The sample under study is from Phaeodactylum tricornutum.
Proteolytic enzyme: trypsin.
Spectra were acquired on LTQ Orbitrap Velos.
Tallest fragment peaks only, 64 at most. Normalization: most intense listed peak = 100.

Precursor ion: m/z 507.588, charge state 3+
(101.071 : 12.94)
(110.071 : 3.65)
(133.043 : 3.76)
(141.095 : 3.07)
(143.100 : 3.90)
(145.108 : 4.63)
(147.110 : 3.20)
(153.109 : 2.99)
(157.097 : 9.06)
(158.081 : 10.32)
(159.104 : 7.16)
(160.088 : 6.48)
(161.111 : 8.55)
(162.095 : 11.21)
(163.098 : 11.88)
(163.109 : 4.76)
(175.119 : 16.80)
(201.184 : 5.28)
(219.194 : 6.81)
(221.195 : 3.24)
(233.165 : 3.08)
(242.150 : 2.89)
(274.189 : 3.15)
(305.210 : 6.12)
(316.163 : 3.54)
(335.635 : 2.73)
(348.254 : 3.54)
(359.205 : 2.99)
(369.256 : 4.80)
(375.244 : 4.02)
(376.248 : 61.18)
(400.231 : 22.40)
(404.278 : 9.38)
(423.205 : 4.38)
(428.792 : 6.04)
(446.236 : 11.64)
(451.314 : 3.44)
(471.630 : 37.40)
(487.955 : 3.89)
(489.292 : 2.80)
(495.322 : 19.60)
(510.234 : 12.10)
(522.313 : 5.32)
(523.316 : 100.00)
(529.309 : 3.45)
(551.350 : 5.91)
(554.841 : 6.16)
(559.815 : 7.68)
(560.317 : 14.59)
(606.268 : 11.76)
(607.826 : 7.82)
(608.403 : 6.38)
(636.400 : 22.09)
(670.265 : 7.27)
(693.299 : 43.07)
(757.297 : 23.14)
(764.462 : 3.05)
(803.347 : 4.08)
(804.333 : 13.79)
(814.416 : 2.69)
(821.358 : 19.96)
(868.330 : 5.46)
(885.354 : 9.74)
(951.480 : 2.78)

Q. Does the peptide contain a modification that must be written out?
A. Yes: an iTRAQ 8-plex tag on the N-terminus, carbamidomethylation on C6 and oxidation on M9.

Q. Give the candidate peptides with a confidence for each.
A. [iTRAQ8plex]-AFIQSC[Carbamidomethyl]STM[Oxidation]R
Confidence: 0.99

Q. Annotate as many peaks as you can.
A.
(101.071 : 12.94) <imm. Q>
(110.071 : 3.65) <?>
(133.043 : 3.76) <imm. C(cam)>
(141.095 : 3.07) <?>
(143.100 : 3.90) <?>
(145.108 : 4.63) <?>
(147.110 : 3.20) <?>
(153.109 : 2.99) <?>
(157.097 : 9.06) <?>
(158.081 : 10.32) <?>
(159.104 : 7.16) <?>
(160.088 : 6.48) <?>
(161.111 : 8.55) <?>
(162.095 : 11.21) <?>
(163.098 : 11.88) <?>
(163.109 : 4.76) <?>
(175.119 : 16.80) <y(1)>
(201.184 : 5.28) <?>
(219.194 : 6.81) <?>
(221.195 : 3.24) <?>
(233.165 : 3.08) <?>
(242.150 : 2.89) <internal IQ>
(274.189 : 3.15) <?>
(305.210 : 6.12) <cleaved tag>
(316.163 : 3.54) <?>
(335.635 : 2.73) <y(5)++>
(348.254 : 3.54) <a(1)>
(359.205 : 2.99) <y(3)-CH4SO>
(369.256 : 4.80) <?>
(375.244 : 4.02) <?>
(376.248 : 61.18) <b(1)>
(400.231 : 22.40) <?>
(404.278 : 9.38) <?>
(423.205 : 4.38) <y(3)>
(428.792 : 6.04) <?>
(446.236 : 11.64) <y(4)-CH4SO>
(451.314 : 3.44) <?>
(471.630 : 37.40) <?>
(487.955 : 3.89) <?>
(489.292 : 2.80) <?>
(495.322 : 19.60) <a(2)>
(510.234 : 12.10) <y(4)>
(522.313 : 5.32) <?>
(523.316 : 100.00) <b(2)>
(529.309 : 3.45) <?>
(551.350 : 5.91) <?>
(554.841 : 6.16) <?>
(559.815 : 7.68) <?>
(560.317 : 14.59) <?>
(606.268 : 11.76) <y(5)-CH4SO>
(607.826 : 7.82) <?>
(608.403 : 6.38) <a(3)>
(636.400 : 22.09) <b(3)>
(670.265 : 7.27) <y(5)>
(693.299 : 43.07) <y(6)-CH4SO>
(757.297 : 23.14) <y(6)>
(764.462 : 3.05) <b(4)>
(803.347 : 4.08) <?>
(804.333 : 13.79) <?>
(814.416 : 2.69) <?>
(821.358 : 19.96) <y(7)-CH4SO>
(868.330 : 5.46) <y(7)-NH3>
(885.354 : 9.74) <y(7)>
(951.480 : 2.78) <?>

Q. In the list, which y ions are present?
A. y1, y3, y4, y5, y6 and y7.